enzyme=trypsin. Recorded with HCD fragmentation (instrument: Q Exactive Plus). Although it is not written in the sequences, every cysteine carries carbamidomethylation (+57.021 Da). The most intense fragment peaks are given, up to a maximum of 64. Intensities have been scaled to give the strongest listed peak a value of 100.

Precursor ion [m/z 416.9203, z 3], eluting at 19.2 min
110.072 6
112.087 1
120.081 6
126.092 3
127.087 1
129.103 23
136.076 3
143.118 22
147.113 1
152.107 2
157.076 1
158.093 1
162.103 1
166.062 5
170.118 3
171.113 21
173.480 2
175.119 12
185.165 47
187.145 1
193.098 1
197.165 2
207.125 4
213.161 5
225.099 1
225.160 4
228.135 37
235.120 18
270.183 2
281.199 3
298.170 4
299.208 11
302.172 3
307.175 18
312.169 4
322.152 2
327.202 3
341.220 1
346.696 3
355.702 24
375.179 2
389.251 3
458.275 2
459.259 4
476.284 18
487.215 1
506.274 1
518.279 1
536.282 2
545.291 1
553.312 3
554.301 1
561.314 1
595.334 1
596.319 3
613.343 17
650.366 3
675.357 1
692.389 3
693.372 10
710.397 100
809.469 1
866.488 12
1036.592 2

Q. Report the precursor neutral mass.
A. Applying (m/z − 1.00728) × 3 yields 1247.739 Da.

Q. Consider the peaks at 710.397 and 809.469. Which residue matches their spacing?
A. Between the peaks lies a gap of 99.072, matching valine (V), for which the residue mass is 99.068.

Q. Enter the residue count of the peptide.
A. It has 11 residues.

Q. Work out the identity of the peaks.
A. y1 at 175.12, y2 at 389.25, y3 at 476.28, y4 at 613.34, y4++ at 307.18, y5 at 710.40, y5++ at 355.70, y6 at 809.47, y7 at 866.49, y9 at 1036.59, b2 at 213.16, b3 at 270.18, y1-NH3 at 158.09, y3-H2O at 458.28, y3-NH3 at 459.26, y4-H2O at 595.33, y4-NH3 at 596.32, y4-H2O++ at 298.17, y5-H2O at 692.39, y5-NH3 at 693.37, y5-H2O++ at 346.70, a2 at 185.17, int. IG-CO at 143.12, int. IG at 171.11, int. PH-CO at 207.13, int. HS at 225.10, int. GLG at 228.14, int. PH at 235.12, int. SK[hydroxyisobutyryl] at 302.17, int. PHS at 322.15, int. GLGV at 327.20, int. IGLG at 341.22, int. PHSK[hydroxyisobutyryl] at 536.28, imm. H at 110.07, imm. R-NH3 at 112.09

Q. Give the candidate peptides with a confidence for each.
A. VIGLGVPHSK[hydroxyisobutyryl]R [good]

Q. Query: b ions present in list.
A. b2 and b3.